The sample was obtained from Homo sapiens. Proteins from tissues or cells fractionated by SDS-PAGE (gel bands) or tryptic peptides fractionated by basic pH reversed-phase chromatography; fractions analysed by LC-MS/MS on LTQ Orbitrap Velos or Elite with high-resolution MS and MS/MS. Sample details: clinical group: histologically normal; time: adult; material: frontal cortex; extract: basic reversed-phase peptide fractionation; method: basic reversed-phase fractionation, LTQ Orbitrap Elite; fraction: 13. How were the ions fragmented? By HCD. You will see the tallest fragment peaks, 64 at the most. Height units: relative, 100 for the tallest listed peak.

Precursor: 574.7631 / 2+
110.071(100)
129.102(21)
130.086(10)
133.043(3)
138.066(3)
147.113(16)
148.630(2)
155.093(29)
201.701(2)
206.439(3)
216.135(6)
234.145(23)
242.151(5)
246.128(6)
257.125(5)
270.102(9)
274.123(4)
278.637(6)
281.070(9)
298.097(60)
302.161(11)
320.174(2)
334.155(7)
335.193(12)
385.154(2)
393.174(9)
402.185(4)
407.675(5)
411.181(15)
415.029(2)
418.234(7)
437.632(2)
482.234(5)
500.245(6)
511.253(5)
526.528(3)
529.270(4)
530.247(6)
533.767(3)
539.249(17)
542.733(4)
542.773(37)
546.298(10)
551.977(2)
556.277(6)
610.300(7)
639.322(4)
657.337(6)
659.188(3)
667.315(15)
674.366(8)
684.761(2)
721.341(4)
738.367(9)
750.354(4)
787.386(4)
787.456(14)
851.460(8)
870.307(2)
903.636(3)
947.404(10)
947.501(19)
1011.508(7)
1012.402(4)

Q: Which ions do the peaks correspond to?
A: [(110.071, "immonium H"), (129.102, "y(1)-H2O"), (130.086, "y(1)-NH3"), (133.043, "immonium C(cam)"), (147.113, "y(1)"), (216.135, "y(2)-H2O"), (234.145, "y(2)"), (242.151, "int IQ"), (246.128, "int C[Carbamidomethyl]I-CO"), (257.125, "int QQ"), (270.102, "a(2)"), (274.123, "int C[Carbamidomethyl]I"), (298.097, "b(2)"), (334.155, "b(5) 2+"), (335.193, "y(3)"), (393.174, "b(3)-H2O"), (407.675, "b(6) 2+"), (411.181, "b(3)"), (482.234, "y(4)")]

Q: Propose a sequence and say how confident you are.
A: HC[Carbamidomethyl]IQQM[Oxidation]TSK (0.99)

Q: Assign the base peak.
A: The ion at m/z 110.071 is immonium H, corresponding to the immonium ion of histidine.

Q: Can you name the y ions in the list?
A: y1, y2, y3 and y4.

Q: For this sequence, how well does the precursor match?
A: Computed m/z 574.7630, giving +0.2 ppm error.

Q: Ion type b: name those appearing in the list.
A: b2, b3, b5 and b6.